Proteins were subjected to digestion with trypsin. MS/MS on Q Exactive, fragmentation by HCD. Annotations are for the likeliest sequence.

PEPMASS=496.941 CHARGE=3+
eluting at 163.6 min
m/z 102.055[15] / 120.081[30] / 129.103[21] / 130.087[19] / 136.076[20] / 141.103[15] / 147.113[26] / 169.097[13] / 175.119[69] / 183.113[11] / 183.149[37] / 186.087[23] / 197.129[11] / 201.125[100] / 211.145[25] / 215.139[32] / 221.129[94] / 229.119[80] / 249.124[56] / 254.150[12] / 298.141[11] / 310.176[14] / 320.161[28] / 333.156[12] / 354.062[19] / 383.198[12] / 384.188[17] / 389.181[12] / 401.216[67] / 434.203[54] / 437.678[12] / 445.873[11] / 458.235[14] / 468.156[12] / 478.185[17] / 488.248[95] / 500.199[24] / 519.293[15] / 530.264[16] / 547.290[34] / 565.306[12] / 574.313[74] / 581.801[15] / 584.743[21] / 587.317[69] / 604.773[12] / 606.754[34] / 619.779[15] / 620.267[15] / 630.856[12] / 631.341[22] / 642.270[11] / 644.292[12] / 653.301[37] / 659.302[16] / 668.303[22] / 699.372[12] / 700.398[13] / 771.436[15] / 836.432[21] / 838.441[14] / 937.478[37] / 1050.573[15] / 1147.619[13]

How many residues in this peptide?
Number of residues: 12.

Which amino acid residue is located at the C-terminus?
Lysine [K].

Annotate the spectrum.
147.113 is y1 +K | 310.176 is y2 +Y | 699.372 is y5 +FEL | 836.432 is y6 +H | 937.478 is y7 +T | 1050.573 is y8 +L | 1147.619 is y9 +P | 574.313 is y9²⁺ | 630.856 is y10²⁺ +L | 229.119 is b2 +VE | 129.103 is y1-H2O | 130.087 is y1-NH3 | 565.306 is y9-H2O²⁺ | 201.125 is a2 | 102.055 is Imm-E | 120.081 is Imm-F | 136.076 is Imm-Y

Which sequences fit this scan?
  VELPLTHFELYK (confidence 99%)